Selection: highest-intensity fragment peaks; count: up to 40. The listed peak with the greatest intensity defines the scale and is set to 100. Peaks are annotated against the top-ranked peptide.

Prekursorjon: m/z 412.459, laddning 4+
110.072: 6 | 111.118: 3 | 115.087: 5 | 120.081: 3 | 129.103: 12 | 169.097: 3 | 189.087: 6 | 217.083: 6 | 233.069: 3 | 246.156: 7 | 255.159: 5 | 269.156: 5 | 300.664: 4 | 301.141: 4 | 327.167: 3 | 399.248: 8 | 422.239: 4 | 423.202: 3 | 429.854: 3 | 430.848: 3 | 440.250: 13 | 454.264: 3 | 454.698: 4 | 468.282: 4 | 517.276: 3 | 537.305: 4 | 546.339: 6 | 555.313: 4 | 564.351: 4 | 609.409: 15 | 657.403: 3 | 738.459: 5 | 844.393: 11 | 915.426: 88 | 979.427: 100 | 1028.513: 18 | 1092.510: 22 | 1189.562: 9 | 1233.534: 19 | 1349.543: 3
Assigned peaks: y2 +RA = 246.156; y8 = 979.427; y9 +L = 1092.510; y10 +P = 1189.562; b5 = 555.313; y8-CH4SO = 915.426; y9-CH4SO = 1028.513; b4-H2O = 440.250; b5-H2O = 537.305; b5-H2O 2+ = 269.156
Ranked matches: {"EKLSPLGEEM[+15.9949]RDRA": 0.90}
PTMs: oxidation on M10
Monoisotopic mass: 1645.8094 Da
Bonds covered: 4 of 13
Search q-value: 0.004
Protein: Apolipoprotein A-I (APOA1, P02647)
Location: 163-176
Taxon: Homo sapiens
Observed mass: 1645.807 Da
Order not shown by the fragments: E1-S4, G7-D12, R13-A14

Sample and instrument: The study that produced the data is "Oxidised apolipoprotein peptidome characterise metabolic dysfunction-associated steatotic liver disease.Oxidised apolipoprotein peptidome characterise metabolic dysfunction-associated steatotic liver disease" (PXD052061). The sample was taken from Homo sapiens. Sample details: material: serum. The experiment did not involve protease digestion of the sample. Instrument = Q Exactive.